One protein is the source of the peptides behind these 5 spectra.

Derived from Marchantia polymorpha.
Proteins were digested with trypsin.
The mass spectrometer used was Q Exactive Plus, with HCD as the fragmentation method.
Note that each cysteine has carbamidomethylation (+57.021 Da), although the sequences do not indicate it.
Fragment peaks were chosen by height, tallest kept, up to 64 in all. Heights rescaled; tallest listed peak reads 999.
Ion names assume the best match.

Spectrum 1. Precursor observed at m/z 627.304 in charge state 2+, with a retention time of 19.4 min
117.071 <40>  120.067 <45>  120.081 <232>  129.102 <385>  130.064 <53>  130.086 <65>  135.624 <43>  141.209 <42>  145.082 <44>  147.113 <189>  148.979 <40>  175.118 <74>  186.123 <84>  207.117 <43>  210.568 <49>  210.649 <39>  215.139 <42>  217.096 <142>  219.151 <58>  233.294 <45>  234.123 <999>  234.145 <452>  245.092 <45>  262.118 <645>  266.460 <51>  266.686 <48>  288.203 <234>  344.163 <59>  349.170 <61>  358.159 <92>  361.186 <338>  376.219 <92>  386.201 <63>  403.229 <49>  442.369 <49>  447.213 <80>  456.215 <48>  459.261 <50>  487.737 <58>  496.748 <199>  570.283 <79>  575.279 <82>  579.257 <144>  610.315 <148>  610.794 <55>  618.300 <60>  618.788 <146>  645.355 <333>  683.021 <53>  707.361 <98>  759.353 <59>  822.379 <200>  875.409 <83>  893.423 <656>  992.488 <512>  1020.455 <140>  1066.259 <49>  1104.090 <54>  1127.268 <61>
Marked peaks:
imm(F)	120.08
y1-H2O	129.10
y1-NH3	130.09
y1	147.11
a2	234.12
y2	234.15
b2-NH3	245.09
b2	262.12
b3-NH3	344.16
y3	349.17
b3	361.19
y8²⁺	447.21
y9-H2O²⁺	487.74
y9²⁺	496.75
y10²⁺	570.28
y5	579.26
precursor-H2O²⁺	618.30
precursor-NH3²⁺	618.79
y6	707.36
b7-NH3	759.35
y7	822.38
y8-H2O	875.41
y8	893.42
y9	992.49
b9	1020.46
Ranked matches:
* NFVADKTEDSK: firm, 99%

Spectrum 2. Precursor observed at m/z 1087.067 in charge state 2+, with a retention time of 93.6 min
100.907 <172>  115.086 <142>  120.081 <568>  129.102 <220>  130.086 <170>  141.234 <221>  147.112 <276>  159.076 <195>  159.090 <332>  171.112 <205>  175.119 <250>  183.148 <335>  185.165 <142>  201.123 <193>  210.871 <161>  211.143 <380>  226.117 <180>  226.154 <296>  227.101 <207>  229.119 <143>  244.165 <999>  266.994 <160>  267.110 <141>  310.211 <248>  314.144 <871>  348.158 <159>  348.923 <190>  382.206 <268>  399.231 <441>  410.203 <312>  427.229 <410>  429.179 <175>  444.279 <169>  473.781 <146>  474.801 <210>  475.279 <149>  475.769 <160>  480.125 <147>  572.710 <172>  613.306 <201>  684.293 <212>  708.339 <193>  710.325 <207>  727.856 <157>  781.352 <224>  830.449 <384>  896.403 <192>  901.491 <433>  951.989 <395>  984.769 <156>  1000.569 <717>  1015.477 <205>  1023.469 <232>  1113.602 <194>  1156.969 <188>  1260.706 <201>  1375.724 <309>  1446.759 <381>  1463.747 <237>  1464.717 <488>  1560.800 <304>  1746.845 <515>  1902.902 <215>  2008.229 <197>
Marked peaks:
a2	115.09
imm(F)	120.08
y1-H2O	129.10
y1-NH3	130.09
y1	147.11
imm(W)	159.09
GI internal	171.11
IP-CO internal	183.15
IS internal	201.12
IP internal	211.14
y2-H2O	226.15
y2	244.17
b4	314.14
a5	399.23
b5-NH3	410.20
b5	427.23
y4	444.28
b6	613.31
b7-NH3	710.33
b8-NH3	781.35
y8	830.45
b9-NH3	896.40
y9	901.49
y10	1000.57
y12	1260.71
y13	1375.72
y14	1446.76
y15	1560.80
Ranked matches:
* AANGIWNADFIVAGDTISIPK: firm, 99%

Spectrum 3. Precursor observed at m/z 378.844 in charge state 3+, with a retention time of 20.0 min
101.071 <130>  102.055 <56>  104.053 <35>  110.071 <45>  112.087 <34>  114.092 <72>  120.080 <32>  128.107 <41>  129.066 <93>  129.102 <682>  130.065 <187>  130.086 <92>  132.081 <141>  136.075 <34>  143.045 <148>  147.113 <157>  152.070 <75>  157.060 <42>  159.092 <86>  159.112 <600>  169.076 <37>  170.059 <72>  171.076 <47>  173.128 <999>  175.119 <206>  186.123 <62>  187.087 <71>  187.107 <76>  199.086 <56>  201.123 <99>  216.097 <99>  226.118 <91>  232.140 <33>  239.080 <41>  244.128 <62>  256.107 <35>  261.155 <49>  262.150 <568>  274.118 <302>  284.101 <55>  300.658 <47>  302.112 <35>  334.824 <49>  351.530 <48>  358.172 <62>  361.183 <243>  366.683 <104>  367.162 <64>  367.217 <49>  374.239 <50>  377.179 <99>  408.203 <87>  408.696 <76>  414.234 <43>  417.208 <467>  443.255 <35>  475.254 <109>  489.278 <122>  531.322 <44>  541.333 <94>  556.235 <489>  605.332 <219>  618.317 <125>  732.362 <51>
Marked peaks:
imm(E)	102.06
imm(R-NH3)	112.09
imm(W)	159.09
y1	175.12
a2	274.12
b2-H2O	284.10
y5-H2O²⁺	300.66
b2	302.11
y6-NH3²⁺	358.17
y3	361.18
y6²⁺	366.68
y7-H2O²⁺	408.20
y7-NH3²⁺	408.70
y7²⁺	417.21
y4	489.28
y5	618.32
y6	732.36
Ranked matches:
* DWTNEKGER: firm, 99%

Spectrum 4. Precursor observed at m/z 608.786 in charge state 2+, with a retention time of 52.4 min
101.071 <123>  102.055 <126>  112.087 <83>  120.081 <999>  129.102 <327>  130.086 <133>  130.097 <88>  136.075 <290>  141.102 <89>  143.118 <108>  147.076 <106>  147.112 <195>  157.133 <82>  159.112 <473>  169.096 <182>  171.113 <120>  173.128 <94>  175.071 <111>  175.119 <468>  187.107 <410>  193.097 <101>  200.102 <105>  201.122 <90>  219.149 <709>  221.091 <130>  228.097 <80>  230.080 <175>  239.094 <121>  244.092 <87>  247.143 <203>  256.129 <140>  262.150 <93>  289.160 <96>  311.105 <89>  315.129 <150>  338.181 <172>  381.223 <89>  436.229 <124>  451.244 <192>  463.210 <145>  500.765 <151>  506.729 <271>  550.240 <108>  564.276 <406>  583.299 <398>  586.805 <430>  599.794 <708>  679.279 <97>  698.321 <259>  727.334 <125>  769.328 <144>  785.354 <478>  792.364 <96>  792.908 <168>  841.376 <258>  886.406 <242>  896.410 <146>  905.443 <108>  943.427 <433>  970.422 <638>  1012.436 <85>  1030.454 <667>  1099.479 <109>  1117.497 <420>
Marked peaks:
imm(R-NH3)	112.09
imm(F)	120.08
SS-CO internal	147.08
a2	159.11
b2-H2O	169.10
SS internal	175.07
y1	175.12
b2	187.11
b3-H2O	256.13
y2	289.16
y3	436.23
y8-H2O²⁺	463.21
y9-H2O²⁺	506.73
y10-H2O²⁺	550.24
y4	583.30
y5	698.32
y6	785.35
y7	886.41
y8	943.43
y9-H2O	1012.44
y9	1030.45
y10-H2O	1099.48
y10	1117.50
Ranked matches:
* VSSGTSDFFNR: firm, 99%

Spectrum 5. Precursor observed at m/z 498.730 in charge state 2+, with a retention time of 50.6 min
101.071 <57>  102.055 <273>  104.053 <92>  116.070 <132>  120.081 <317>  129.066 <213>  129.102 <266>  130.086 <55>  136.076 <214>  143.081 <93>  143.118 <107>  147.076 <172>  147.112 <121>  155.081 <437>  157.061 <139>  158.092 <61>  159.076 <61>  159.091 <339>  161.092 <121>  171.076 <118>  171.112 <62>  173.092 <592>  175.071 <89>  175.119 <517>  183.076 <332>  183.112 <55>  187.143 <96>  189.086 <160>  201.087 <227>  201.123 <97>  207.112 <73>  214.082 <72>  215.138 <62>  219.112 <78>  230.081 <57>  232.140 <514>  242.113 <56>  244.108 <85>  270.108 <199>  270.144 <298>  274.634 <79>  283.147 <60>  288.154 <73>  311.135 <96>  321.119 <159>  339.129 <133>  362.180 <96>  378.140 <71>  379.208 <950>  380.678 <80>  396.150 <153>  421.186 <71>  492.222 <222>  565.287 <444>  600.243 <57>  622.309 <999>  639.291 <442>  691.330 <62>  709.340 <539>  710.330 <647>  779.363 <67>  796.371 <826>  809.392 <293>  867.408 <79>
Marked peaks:
a1	102.06
imm(F)	120.08
SS-CO internal	147.08
SS-H2O internal	157.06
y1-NH3	158.09
AS internal	159.08
imm(W)	159.09
a2	173.09
SS internal	175.07
y1	175.12
b2-H2O	183.08
b2	201.09
y2	232.14
GW internal	244.11
b3-H2O	270.11
y4-NH3²⁺	274.63
y4²⁺	283.15
y3-NH3	362.18
y3	379.21
y4	565.29
b6-H2O	600.24
y5	622.31
y6-H2O	691.33
y6	709.34
y7	796.37
y8	867.41
Ranked matches:
* EASSGWFGR: firm, 99%
Probable second peptide in the scan: STVAFAMDR [z=2] - b2 189.09, b3 288.15, y3 421.19, y4 492.22, y5 639.29, y6 710.33, y7 809.39

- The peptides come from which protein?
  LysM domain-containing protein (AXG93_4443s1020, A0A176VVJ9).

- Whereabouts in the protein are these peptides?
  DWTNEKGER (124-132), VSSGTSDFFNR (133-143), NFVADKTEDSK (168-178), EASSGWFGR (190-198), AANGIWNADFIVAGDTISIPK (348-368).

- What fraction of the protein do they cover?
  In residues: 61 of 368, or 17%.